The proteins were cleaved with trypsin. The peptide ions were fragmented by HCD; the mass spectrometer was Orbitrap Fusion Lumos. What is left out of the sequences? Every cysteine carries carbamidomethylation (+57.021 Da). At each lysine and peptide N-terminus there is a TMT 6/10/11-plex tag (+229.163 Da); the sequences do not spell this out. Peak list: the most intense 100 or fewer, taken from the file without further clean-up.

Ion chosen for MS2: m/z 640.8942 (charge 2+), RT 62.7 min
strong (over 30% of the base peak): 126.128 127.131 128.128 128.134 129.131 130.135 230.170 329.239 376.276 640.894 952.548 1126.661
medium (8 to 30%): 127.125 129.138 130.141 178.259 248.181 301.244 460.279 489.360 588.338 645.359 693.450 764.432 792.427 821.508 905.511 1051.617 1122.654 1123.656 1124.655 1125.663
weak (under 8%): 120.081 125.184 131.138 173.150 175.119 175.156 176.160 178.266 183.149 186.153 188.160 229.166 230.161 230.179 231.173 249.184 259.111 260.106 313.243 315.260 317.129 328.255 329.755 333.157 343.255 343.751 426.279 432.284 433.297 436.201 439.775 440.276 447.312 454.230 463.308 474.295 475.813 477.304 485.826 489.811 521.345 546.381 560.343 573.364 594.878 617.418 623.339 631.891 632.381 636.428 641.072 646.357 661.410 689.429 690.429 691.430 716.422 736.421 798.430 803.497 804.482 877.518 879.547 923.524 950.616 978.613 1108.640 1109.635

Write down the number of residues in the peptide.
Length: 7 residues.

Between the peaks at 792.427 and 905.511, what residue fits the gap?
The gap is 113.084, which matches leucine or isoleucine (L/I), residue mass 113.084.

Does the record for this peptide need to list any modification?
None to report.

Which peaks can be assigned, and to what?
immonium F = 120.08; reporter = 126.13; reporter = 127.13; reporter = 127.13; reporter = 128.13; reporter = 128.13; reporter = 129.13; reporter = 129.14; reporter = 130.14; reporter = 130.14; reporter = 131.14; cleaved tag = 230.17; cleaved tag+i = 231.17; internal MQ = 260.11; a1 = 301.24; internal MQG = 317.13; b1 = 329.24; internal QGF = 333.16; y1 = 376.28; a2 = 432.28; b2 = 460.28; y2 = 489.36; a3 = 560.34; b3 = 588.34; prec-H2O^2 = 631.89; prec-NH3^2 = 632.38; y3 = 636.43; prec^2 = 640.89; b4 = 645.36; b4+i = 646.36; y4 = 693.45; a5 = 764.43; b5 = 792.43; y5-NH3 = 804.48; y5 = 821.51; a6 = 877.52; b6 = 905.51; y6 = 952.55

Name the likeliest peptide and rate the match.
VMQGFLK
Probability correct: 0.99
Not ruled out: nothing close

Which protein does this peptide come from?
WD repeat domain 36 (Wdr36, A0A8C2M152), residues 841 to 847.